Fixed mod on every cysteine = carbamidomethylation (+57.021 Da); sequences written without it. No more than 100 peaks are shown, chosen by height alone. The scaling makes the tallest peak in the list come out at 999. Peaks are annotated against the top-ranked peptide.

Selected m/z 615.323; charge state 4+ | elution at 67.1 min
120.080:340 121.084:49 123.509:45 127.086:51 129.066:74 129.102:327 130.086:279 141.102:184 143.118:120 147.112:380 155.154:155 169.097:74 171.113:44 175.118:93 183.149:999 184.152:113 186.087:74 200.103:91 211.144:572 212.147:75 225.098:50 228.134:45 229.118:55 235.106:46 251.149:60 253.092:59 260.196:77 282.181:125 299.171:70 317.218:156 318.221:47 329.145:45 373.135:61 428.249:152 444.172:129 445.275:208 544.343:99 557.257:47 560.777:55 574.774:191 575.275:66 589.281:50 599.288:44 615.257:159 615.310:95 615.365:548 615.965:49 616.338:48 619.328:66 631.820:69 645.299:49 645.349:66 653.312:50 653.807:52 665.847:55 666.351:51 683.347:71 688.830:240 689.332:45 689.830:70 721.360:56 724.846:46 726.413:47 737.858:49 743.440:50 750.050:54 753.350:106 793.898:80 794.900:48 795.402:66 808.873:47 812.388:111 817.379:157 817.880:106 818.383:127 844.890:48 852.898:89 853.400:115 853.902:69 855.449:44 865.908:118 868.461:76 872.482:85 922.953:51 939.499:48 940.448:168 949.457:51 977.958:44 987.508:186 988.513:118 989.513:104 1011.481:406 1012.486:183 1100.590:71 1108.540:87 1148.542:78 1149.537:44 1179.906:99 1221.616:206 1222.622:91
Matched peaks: 147.112 = y1, 260.196 = y2, 317.218 = y3, 445.275 = y4, 544.343 = y5, 743.440 = y7, 872.482 = y8, 987.508 = y9, 1100.590 = y10, 619.328 = y11++, 750.050 = y20+++, 211.144 = b2, 282.181 = b3, 1221.616 = b11, 793.898 = b14++, 129.102 = y1-H2O, 130.086 = y1-NH3, 428.249 = y4-NH3, 726.413 = y7-NH3, 855.449 = y8-NH3, 949.457 = b17-NH3++, 183.149 = a2, 299.171 = QAV internal, 329.145 = AQE internal, 373.135 = DEQ internal, 444.172 = DEQA internal, 184.152 = a2 M+1, 212.147 = b2 M+1, 318.221 = y3 M+1, 988.513 = y9 M+1, 989.513 = y9 M+2, 1222.622 = b11 M+1
Proposed sequence: [Delta:H(2)C(2)]-LAAQENRPVTDHLDEQAVQGLK, 85%; something unlisted, 15%
Modifications: an acetaldehyde adduct on the N-terminus; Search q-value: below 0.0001; Measured neutral mass: 2457.263 Da; Order taken from the database: L1-A2, Q4-D11, Q16-A17

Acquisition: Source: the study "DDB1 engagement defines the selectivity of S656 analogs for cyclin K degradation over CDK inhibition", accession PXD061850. The sample comes from Homo sapiens. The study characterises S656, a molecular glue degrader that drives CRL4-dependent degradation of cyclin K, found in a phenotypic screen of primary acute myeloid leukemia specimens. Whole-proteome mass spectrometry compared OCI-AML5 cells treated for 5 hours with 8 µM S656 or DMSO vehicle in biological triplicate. Recorded for this sample: strain: OCI-AML5; material: cells. Peptides were generated by digestion with trypsin. MS2 spectra: HCD, acquired on Q Exactive HF.